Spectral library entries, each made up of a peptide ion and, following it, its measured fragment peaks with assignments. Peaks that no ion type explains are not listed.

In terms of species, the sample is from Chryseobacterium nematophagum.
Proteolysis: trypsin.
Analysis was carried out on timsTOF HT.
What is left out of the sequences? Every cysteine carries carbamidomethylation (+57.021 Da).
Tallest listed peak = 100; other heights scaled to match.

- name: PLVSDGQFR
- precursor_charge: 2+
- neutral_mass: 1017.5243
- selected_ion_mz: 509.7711
m/z height annotation
305.162 3 y2-NH3
490.239 2 y4-NH3
494.264 2 b5-H2O
507.267 31 y4
512.271 1 b5
604.283 3 y5-H2O
622.294 15 y5
692.304 7 y6-NH3
709.327 69 y6
808.394 100 y7
903.469 2 y8-H2O
921.480 43 y8
$$$$
P(correct): 99%

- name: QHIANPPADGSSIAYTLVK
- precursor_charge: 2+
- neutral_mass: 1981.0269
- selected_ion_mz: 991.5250
m/z height annotation
249.093 2 b2-NH3
266.124 3 b2
362.185 2 b3-NH3
379.211 4 b3
433.216 2 b4-NH3
450.242 3 b4
460.318 2 y4
536.297 2 a5
546.283 4 b5-H2O
547.265 10 b5-NH3
564.289 22 b5
623.376 1 y5
661.339 1 b6
694.416 2 y6
709.881 2 y14++
803.878 1 b16-NH3++
926.434 1 b9-H2O
1038.579 3 y10
1341.670 1 b14-H2O
1418.753 11 y14
1532.789 1 y15
1603.831 1 y16
1605.775 3 b16-H2O
1623.780 2 b16
1718.852 2 b17-H2O
1853.969 2 y18
1982.041 100 precursor
$$$$
P(correct): 99%

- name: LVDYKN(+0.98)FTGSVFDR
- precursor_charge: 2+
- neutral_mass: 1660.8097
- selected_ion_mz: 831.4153
m/z height annotation
491.250 4 b4
619.345 3 b5
680.332 9 y6
781.383 15 y7
928.456 9 y8
1043.478 17 y9
1171.578 8 y10
1334.637 24 y11
1449.664 22 y12
1661.817 100 precursor
$$$$
P(correct): 99%

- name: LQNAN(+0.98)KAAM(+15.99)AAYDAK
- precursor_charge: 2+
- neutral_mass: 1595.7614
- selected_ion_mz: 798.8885
m/z height annotation
496.242 3 y4
542.254 2 b5
567.283 1 y5
638.325 1 y6
670.354 2 b6
690.318 2 b13++
856.385 2 y8
927.425 4 y9
1170.541 2 y11
1355.636 7 y13
1379.632 2 b13
1450.661 2 b14
1596.772 100 precursor
$$$$
P(correct): 85%
Alternative assignments: LQN(+0.98)ANKAAM(+15.99)AAYDAK [10%]